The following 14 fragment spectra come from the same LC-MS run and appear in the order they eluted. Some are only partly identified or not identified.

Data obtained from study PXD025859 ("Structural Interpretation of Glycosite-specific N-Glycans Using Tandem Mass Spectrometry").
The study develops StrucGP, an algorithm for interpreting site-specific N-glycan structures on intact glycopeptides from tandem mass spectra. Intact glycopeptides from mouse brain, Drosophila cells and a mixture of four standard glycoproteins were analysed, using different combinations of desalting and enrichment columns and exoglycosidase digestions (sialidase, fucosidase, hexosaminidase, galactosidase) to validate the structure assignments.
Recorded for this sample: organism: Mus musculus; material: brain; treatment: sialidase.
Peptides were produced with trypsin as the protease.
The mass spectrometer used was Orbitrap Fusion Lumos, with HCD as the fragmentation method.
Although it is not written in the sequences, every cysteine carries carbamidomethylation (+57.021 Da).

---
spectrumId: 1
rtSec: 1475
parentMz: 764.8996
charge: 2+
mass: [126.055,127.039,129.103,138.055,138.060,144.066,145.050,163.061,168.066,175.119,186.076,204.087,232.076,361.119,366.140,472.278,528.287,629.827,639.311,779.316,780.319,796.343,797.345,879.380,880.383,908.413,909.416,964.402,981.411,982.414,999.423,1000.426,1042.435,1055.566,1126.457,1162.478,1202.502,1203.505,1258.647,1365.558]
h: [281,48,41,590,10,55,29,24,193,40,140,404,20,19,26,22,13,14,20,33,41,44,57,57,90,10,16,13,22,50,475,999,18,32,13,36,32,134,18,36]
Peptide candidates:
* ENKEEAEVKPEVK: 55%
* HYVRNGRLPCTR: 15%
More than one sequence is compatible with the scan.
Peaks accounted for (best match): 472.28 = y4 | 129.10 = y1-H2O

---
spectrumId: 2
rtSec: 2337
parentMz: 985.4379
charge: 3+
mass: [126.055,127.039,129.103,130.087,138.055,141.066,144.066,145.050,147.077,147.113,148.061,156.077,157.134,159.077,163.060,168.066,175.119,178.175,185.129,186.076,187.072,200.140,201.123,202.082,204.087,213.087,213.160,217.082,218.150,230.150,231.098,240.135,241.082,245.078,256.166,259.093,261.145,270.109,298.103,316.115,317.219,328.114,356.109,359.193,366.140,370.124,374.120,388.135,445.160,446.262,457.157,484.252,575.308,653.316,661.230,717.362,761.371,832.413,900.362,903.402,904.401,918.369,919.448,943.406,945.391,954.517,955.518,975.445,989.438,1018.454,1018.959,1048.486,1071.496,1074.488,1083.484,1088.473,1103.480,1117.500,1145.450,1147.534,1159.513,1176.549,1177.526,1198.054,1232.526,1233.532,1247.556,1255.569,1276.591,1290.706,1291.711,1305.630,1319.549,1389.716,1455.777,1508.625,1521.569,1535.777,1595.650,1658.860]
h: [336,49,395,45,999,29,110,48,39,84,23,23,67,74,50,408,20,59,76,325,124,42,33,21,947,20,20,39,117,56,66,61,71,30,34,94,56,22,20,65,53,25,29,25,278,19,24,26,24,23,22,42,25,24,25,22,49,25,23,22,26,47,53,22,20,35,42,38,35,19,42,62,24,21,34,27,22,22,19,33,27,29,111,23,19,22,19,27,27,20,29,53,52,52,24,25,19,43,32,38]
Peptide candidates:
* ESSTSQRYGSGSGESSGFSQGGSGQGRSSR: 30%
Peaks accounted for: 175.12 = y1 | 217.08 = b2 | 1083.48 = b10 | 1159.51 = y24-NH3 2+

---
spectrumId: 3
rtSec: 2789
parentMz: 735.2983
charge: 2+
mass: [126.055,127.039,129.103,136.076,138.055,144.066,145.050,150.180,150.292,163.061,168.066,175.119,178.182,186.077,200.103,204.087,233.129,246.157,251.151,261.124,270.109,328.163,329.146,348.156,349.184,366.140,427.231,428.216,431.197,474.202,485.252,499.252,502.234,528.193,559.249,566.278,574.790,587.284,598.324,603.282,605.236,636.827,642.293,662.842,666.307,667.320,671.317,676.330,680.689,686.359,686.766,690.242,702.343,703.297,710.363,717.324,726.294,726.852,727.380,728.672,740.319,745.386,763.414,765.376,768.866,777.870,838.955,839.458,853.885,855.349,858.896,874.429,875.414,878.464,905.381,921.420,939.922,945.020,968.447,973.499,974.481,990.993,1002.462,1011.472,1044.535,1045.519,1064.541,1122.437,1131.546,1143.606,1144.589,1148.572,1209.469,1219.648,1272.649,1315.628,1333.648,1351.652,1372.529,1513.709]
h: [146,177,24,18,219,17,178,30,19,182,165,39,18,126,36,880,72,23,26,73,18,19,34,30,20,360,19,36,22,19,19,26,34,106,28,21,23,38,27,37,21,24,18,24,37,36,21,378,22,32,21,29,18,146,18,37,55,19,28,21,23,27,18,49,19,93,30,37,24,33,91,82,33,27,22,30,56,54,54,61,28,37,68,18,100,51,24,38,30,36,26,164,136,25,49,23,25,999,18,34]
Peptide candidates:
* PYSGCSM[Oxidation]GEYFR: 75%
Peaks accounted for: 175.12 = y1 | 485.25 = y3 | 671.32 = y5 | 905.38 = y7 | 1122.44 = y9 | 1209.47 = y10 | 605.24 = y10 2+ | 1372.53 = y11 | 686.77 = y11 2+ | 261.12 = b2 | 348.16 = b3 | 233.13 = a2 | 703.30 = precursor-CH4SO 2+ | 726.29 = precursor-H2O 2+ | 136.08 = Imm-Y

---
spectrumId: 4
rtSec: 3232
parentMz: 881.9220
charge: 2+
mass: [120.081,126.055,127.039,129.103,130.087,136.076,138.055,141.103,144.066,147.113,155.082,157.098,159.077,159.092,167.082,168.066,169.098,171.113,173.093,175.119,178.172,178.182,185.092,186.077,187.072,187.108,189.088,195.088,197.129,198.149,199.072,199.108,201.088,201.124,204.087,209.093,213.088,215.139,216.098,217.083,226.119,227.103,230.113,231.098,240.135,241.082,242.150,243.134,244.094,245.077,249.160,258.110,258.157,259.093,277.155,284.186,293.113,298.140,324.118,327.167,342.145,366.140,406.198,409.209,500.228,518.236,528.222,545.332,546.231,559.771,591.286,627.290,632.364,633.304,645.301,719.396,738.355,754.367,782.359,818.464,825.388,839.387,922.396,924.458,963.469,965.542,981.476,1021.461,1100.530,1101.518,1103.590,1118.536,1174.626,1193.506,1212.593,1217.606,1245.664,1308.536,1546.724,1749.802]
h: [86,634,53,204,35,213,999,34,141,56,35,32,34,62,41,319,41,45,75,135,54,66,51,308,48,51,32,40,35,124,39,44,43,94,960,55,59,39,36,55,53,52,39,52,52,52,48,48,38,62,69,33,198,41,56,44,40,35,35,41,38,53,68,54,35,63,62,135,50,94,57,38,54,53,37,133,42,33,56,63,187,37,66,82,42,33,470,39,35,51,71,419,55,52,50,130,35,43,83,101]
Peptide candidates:
* SGTGGWVHGVSFSASGNR: 90%
Calculated monoisotopic mass: 1761.8183 Da; Order not fixed by the main ion series: S1-W6, S13-N17
Peaks accounted for: 175.12 = y1 | 591.29 = y6 | 738.36 = y7 | 825.39 = y8 | 924.46 = y9 | 981.48 = y10 | 1118.54 = y11 | 559.77 = y11 2+ | 1217.61 = y12 | 546.23 = b6 | 645.30 = b7 | 782.36 = b8 | 839.39 = b9 | 963.47 = y10-H2O | 1100.53 = y11-H2O | 1101.52 = y11-NH3 | 342.15 = b5-H2O | 528.22 = b6-H2O | 627.29 = b7-H2O | 518.24 = a6 | 754.37 = a8 | 216.10 = GTG internal | 120.08 = Imm-F | 159.09 = Imm-W

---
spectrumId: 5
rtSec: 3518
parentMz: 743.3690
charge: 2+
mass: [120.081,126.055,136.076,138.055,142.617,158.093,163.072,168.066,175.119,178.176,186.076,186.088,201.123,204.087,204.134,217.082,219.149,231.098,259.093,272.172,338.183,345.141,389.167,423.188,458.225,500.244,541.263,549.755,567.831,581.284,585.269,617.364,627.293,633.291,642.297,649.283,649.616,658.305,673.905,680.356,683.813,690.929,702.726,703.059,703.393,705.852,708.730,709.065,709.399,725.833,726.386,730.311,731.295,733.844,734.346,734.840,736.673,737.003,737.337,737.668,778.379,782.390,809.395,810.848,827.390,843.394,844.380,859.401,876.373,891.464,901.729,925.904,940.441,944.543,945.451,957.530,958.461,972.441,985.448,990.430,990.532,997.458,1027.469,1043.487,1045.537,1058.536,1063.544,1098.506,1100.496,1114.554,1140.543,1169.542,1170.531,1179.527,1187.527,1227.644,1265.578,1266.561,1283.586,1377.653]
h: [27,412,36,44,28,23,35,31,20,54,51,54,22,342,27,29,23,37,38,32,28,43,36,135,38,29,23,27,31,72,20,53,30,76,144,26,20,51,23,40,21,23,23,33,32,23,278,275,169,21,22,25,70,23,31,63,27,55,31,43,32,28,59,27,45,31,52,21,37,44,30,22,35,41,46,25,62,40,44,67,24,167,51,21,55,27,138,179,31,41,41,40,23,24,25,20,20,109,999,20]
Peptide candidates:
* EELGVVVHEAPYSG: 80%
Peaks accounted for: 163.07 = y2 | 423.19 = y4 | 859.40 = y8 | 958.46 = y9 | 1114.55 = y11 | 1227.64 = y12 | 259.09 = b2 | 1063.54 = b10 | 705.85 = b13 2+ | 1045.54 = b10-H2O | 231.10 = a2 | 136.08 = Imm-Y

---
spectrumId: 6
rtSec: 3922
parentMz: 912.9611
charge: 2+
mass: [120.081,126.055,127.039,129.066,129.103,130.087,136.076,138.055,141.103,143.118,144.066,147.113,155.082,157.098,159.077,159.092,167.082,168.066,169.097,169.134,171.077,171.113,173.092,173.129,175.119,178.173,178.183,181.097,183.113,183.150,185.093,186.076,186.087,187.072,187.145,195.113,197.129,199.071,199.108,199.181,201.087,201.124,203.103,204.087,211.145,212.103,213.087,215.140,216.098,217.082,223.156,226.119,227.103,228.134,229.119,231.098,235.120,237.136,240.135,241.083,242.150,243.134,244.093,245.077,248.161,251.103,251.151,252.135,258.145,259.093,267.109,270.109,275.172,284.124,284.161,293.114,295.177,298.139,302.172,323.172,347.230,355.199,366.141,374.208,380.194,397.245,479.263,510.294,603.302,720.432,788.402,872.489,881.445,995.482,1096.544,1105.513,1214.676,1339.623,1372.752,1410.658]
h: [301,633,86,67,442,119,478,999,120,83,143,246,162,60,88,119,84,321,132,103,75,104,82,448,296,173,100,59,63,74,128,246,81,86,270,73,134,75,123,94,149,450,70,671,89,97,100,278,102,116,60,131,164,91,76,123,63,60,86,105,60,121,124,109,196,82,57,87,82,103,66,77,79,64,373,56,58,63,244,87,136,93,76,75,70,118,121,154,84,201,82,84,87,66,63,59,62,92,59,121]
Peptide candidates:
* SITIAN[Deamidated]QTN[Deamidated]CPLYVTK: 55%
* SITIANQ[Deamidated]TN[Deamidated]CPLYVTK: 40%
The doubt is over which residue is modified.
Peaks accounted for (best match): 147.11 = y1 | 248.16 = y2 | 347.23 = y3 | 510.29 = y4 | 720.43 = y6 | 995.48 = y8 | 1096.54 = y9 | 1339.62 = y11 | 1410.66 = y12 | 201.12 = b2 | 302.17 = b3 | 129.10 = y1-H2O | 130.09 = y1-NH3 | 183.11 = b2-H2O | 284.16 = b3-H2O | 397.25 = b4-H2O | 173.13 = a2 | 374.21 = PLY internal | 136.08 = Imm-Y

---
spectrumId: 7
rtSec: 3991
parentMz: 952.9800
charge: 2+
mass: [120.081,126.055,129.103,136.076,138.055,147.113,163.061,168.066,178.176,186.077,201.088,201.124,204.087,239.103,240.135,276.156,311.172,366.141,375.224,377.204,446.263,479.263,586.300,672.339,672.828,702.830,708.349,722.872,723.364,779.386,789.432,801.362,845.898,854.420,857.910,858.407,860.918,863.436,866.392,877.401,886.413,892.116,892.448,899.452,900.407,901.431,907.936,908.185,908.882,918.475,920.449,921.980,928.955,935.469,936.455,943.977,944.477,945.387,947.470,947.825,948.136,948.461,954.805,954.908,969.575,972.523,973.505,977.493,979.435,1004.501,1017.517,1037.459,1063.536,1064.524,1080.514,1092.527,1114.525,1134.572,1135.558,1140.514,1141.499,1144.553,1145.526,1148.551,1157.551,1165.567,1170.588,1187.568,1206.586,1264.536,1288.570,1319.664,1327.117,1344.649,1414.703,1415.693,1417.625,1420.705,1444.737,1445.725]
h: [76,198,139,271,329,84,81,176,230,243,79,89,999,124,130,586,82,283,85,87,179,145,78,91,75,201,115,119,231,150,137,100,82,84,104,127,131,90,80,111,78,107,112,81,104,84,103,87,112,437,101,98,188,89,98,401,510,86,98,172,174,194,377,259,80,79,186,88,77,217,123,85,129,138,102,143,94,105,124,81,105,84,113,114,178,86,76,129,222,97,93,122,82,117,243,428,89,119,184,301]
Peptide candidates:
* AIYHTLNLCN[Deamidated]IDVTQ[Deamidated]K: 85%
Calculated monoisotopic mass: 1903.9350 Da; Order not fixed by the main ion series: A1-I2, L6-N7, C9-V13
Peaks accounted for: 147.11 = y1 | 276.16 = y2 | 377.20 = y3 | 979.44 = y8 | 1092.53 = y9 | 1319.66 = y11 | 1420.71 = y12 | 779.39 = y13 2+ | 860.92 = y14 2+ | 586.30 = b5 | 129.10 = y1-H2O | 943.98 = precursor-H2O 2+ | 136.08 = Imm-Y | 944.48 = precursor-H2O 2+ iso1

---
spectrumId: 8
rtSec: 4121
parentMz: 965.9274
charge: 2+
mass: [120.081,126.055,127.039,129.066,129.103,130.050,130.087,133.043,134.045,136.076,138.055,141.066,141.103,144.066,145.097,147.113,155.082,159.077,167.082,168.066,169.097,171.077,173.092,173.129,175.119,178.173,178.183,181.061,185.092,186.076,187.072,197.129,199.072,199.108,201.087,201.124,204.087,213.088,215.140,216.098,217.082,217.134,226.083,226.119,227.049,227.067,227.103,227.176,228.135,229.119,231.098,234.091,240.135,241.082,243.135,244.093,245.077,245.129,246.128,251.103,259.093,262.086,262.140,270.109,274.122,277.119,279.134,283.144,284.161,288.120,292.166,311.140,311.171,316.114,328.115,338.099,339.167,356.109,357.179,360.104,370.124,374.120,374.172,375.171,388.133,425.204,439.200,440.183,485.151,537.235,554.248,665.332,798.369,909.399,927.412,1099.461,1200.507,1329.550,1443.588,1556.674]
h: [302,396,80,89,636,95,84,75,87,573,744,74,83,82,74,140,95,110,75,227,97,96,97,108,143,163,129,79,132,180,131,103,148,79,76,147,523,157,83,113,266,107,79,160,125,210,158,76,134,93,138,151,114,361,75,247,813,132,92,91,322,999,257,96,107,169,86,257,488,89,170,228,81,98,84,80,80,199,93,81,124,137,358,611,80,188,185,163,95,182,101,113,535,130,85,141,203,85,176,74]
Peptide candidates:
* TCLLNETGDEPFQ[Deamidated]YKN[Deamidated]: 99%
Calculated monoisotopic mass: 1929.8302 Da; Order not fixed by the main ion series: T1-C2, G8-D9, P11-F12
Peaks accounted for: 134.05 = y1 | 262.14 = y2 | 425.20 = y3 | 554.25 = y4 | 798.37 = y6 | 927.41 = y7 | 1099.46 = y9 | 1200.51 = y10 | 1329.55 = y11 | 1443.59 = y12 | 1556.67 = y13 | 262.09 = b2 | 375.17 = b3 | 909.40 = y7-H2O | 234.09 = a2 | 270.11 = ETG-H2O internal | 288.12 = ETG internal | 339.17 = LNE-H2O internal | 357.18 = LNE internal | 374.17 = EPF internal | 440.18 = FQ[Deamidated]Y internal | 537.24 = PFQ[Deamidated]Y internal | 665.33 = PFQ[Deamidated]YK internal | 120.08 = Imm-F | 133.04 = Imm-C(cam) | 136.08 = Imm-Y

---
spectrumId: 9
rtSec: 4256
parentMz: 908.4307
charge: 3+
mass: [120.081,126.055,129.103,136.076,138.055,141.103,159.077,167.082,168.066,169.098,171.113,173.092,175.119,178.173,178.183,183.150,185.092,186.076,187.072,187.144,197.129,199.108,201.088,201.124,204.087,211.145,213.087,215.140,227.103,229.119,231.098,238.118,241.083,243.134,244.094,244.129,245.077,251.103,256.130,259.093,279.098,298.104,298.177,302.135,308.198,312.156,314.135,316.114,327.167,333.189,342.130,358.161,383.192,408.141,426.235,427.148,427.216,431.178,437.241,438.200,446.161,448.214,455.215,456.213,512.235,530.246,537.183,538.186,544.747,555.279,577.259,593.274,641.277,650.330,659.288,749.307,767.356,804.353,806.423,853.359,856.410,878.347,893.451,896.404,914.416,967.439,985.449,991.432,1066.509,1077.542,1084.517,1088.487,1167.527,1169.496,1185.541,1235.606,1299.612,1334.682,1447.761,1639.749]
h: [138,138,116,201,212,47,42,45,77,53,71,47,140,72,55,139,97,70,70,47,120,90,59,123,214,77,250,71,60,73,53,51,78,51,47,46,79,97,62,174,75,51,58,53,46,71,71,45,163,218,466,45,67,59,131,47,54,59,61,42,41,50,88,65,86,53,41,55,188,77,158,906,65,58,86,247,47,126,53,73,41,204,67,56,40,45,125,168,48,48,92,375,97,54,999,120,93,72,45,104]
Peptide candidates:
* EVTAEEPSAAVPDEIPPLEGDEDASR: 99%
Calculated monoisotopic mass: 2722.2457 Da; Order not fixed by the main ion series: E1-V2, T3-E5, P7-A9, P12-I15, G20-D21, A24-S25
Peaks accounted for: 175.12 = y1 | 333.19 = y3 | 448.21 = y4 | 577.26 = y5 | 749.31 = y7 | 878.35 = y8 | 991.43 = y9 | 1088.49 = y10 | 544.75 = y10 2+ | 1185.54 = y11 | 593.27 = y11 2+ | 1639.75 = y15 | 229.12 = b2 | 530.25 = b5 | 659.29 = b6 | 914.42 = b9 | 985.45 = b10 | 1084.52 = b11 | 1167.53 = y11-H2O | 312.16 = b3-H2O | 383.19 = b4-H2O | 512.24 = b5-H2O | 641.28 = b6-H2O | 896.40 = b9-H2O | 967.44 = b10-H2O | 1066.51 = b11-H2O | 201.12 = a2 | 159.08 = SA internal | 167.08 = PS-H2O internal | 171.11 = AV internal | 173.09 = TA internal | 183.15 = IP-CO internal | 185.09 = PS internal | 187.07 = EG internal | 197.13 = VP internal | 199.11 = EP-CO internal | 201.09 = AE internal | 211.15 = IP internal | 213.09 = PD internal | 215.14 = EI-CO internal | 227.10 = EP internal | 231.10 = EE-CO internal | 238.12 = PSA-H2O internal | 241.08 = EE-H2O internal | 243.13 = EI internal | 245.08 = DE internal | 256.13 = PSA internal | 259.09 = EE internal | 298.10 = EDA-H2O internal | 302.14 = TAE internal | 308.20 = IPP internal | 314.14 = EPS internal | 316.11 = EDA internal | 327.17 = PSAA internal | 342.13 = PDE internal | 358.16 = DEI internal | 426.24 = PSAAV internal | 431.18 = TAEE internal | 437.24 = EIPP internal | 455.22 = PDEI internal

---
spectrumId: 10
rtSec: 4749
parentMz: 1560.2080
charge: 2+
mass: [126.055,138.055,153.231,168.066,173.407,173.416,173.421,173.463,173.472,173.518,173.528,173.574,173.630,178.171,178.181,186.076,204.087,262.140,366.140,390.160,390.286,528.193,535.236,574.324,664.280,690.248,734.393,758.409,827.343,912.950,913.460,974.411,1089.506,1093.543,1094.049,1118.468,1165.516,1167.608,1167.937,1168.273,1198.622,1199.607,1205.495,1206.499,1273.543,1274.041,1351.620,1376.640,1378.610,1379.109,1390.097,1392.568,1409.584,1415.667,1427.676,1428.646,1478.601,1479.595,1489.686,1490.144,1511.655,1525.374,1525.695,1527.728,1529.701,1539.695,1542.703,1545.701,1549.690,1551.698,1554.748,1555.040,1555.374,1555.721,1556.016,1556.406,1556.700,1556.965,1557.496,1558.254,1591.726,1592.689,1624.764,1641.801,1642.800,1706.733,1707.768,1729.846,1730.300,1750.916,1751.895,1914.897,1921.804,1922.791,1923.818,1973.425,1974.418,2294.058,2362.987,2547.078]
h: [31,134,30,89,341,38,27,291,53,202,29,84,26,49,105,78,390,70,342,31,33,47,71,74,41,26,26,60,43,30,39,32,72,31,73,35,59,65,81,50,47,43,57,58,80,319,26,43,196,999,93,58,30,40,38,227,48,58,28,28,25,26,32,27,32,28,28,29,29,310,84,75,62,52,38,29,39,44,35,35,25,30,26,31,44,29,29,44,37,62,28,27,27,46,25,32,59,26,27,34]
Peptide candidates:
* YTVPLPSPVQ[Deamidated]DSENLSGESGSFYEGTDDK: 20%
* YTVPLPSPVQDSEN[Deamidated]LSGESGSFYEGTDDK: 20%
The doubt is over which residue is modified.
Peaks accounted for (best match): 262.14 = y2 | 535.24 = y5 | 664.28 = y6 | 827.34 = y7 | 974.41 = y8 | 1118.47 = y10 | 1205.50 = y11 | 1478.60 = y14 | 1921.80 = y18 | 1273.54 = y24 2+ | 1378.61 = y26 2+ | 574.32 = b5 | 758.41 = b7 | 1641.80 = b15 | 1914.90 = b18 | 1624.76 = b15-NH3 | 1551.70 = precursor-NH3 2+ | 1206.50 = y11 iso1 | 1479.60 = y14 iso1 | 1642.80 = b15 iso1

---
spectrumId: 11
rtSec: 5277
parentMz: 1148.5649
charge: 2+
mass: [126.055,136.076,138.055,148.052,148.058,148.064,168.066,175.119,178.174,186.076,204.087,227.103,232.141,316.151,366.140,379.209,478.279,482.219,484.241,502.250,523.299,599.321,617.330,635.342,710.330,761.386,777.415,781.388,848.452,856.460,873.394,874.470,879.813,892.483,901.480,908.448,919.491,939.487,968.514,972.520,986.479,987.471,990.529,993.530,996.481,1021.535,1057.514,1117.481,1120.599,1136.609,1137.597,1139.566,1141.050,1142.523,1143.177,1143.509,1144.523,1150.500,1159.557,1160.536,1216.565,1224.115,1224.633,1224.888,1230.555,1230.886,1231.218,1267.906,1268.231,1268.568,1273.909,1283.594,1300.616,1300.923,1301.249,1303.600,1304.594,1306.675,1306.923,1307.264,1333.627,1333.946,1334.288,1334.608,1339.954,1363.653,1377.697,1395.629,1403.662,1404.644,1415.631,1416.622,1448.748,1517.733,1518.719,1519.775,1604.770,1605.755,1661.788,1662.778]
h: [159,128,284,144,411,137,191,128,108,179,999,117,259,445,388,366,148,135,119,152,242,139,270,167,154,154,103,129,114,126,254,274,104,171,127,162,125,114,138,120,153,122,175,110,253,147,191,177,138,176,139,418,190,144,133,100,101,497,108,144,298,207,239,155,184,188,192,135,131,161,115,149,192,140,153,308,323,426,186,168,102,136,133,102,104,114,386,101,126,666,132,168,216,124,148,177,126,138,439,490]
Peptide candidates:
* LSFTSVGSITSGYSQSSQ[Deamidated]VFGR: 95%
Calculated monoisotopic mass: 2295.1019 Da; Order not fixed by the main ion series: L1-V6, S14-Q15, S16-Q18
Peaks accounted for: 175.12 = y1 | 232.14 = y2 | 379.21 = y3 | 478.28 = y4 | 781.39 = y7 | 996.48 = y9 | 1159.56 = y10 | 1216.57 = y11 | 1303.60 = y12 | 1404.64 = y13 | 1517.73 = y14 | 1604.77 = y15 | 1661.79 = y16 | 635.34 = b6 | 892.48 = b9 | 993.53 = b10 | 1137.60 = b12 | 1142.52 = y10-NH3 | 617.33 = b6-H2O | 761.39 = b8-H2O | 874.47 = b9-H2O | 1139.57 = precursor-H2O 2+ | 316.15 = SQ[Deamidated]V internal | 136.08 = Imm-Y | 1304.59 = y12 iso1 | 1662.78 = y16 iso1

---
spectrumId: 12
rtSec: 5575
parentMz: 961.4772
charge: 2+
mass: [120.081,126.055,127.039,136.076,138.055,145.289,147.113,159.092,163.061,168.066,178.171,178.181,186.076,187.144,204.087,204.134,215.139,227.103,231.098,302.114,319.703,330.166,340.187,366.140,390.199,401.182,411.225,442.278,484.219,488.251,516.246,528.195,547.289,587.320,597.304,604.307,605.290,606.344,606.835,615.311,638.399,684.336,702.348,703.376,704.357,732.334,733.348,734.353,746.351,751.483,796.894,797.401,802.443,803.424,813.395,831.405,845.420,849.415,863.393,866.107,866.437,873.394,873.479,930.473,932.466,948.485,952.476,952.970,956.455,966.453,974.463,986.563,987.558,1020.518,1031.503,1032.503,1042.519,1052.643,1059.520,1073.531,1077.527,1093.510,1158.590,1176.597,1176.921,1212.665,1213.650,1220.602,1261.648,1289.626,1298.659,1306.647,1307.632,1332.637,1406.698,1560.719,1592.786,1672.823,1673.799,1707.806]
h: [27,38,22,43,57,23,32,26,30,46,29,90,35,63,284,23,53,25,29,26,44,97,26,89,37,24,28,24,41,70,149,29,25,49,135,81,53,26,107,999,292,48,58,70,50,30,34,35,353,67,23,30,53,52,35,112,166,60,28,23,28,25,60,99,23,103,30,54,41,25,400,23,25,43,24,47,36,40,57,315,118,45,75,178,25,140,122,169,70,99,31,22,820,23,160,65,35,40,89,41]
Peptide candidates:
* TIDWVSFVEVMPQNQ[Deamidated]K: 80%
* TIDWVSFVEVMPQN[Deamidated]QK: 10%
* TIDWVSFVEVMPQ[Deamidated]NQK: 5%
The doubt is over which residue is modified.
Peaks accounted for (best match): 147.11 = y1 | 390.20 = y3 | 746.35 = y6 | 845.42 = y7 | 974.46 = y8 | 1073.53 = y9 | 1220.60 = y10 | 1406.70 = y12 | 1592.79 = y13 | 796.89 = y13 2+ | 1707.81 = y14 | 215.14 = b2 | 330.17 = b3 | 516.25 = b4 | 615.31 = b5 | 702.35 = b6 | 849.42 = b7 | 948.49 = b8 | 1077.53 = b9 | 1176.60 = b10 | 1307.63 = b11 | 956.46 = y8-H2O | 597.30 = b5-H2O | 684.34 = b6-H2O | 831.41 = b7-H2O | 930.47 = b8-H2O | 1059.52 = b9-H2O | 1158.59 = b10-H2O | 1289.63 = b11-H2O | 187.14 = a2 | 488.25 = a4 | 587.32 = a5 | 952.48 = precursor-H2O 2+ | 302.11 = DW internal | 401.18 = DWV internal | 120.08 = Imm-F | 159.09 = Imm-W | 797.40 = y13 2+ iso1 | 952.97 = precursor-H2O 2+ iso1

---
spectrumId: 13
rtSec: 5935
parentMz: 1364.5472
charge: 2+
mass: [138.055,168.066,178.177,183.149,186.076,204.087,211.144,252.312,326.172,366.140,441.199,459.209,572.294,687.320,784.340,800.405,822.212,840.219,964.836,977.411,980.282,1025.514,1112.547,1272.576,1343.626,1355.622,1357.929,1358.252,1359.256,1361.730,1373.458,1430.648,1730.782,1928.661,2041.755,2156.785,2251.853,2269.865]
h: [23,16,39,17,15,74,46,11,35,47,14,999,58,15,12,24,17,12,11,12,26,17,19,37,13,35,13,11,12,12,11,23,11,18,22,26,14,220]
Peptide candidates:
* M[Oxidation]DCCTENACSKPDDDILDIPLDD: 90%
Calculated monoisotopic mass: 2727.0656 Da; Order not fixed by the main ion series: M1-A8, C9-K11, P12-I16, P20-D23
Peaks accounted for: 459.21 = y4 | 572.29 = y5 | 687.32 = y6 | 800.41 = y7 | 1355.62 = y12 | 1730.78 = y15 | 1373.46 = b11 | 1928.66 = b16 | 964.84 = b16 2+ | 2041.76 = b17 | 2156.79 = b18 | 2269.87 = b19 | 441.20 = y4-H2O | 980.28 = b8-H2O | 2251.85 = b19-H2O | 183.15 = IP-CO internal | 211.14 = IP internal | 326.17 = DIP internal

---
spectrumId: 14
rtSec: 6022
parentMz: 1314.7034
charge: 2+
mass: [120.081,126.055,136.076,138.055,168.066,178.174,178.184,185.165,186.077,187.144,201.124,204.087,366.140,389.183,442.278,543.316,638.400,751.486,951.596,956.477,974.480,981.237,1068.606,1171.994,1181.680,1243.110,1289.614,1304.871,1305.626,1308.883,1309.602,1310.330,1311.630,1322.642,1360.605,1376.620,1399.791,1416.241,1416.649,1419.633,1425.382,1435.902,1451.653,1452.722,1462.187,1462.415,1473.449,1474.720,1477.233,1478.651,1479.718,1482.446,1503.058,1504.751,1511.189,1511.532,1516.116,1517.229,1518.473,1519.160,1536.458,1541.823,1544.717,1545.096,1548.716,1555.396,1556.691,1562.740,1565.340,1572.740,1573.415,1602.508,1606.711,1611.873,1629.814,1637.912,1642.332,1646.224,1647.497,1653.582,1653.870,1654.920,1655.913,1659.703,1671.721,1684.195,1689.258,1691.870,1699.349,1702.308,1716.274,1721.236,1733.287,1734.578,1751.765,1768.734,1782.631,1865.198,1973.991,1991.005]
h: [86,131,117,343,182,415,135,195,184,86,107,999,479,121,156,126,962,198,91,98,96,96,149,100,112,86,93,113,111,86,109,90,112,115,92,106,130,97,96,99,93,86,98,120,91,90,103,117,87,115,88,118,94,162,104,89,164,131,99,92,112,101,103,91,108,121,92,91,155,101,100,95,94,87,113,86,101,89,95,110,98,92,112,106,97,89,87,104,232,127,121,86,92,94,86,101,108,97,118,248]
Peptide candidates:
* SVSVAAGDSTVLN[Deamidated]CTLTSLLPVGPIR: 50%
Peaks accounted for: 442.28 = y4 | 638.40 = y6 | 751.49 = y7 | 951.60 = y9 | 1654.92 = y15 | 974.48 = b11 | 1991.01 = b20 | 956.48 = b11-H2O | 1973.99 = b20-NH3 | 1655.91 = y15 iso1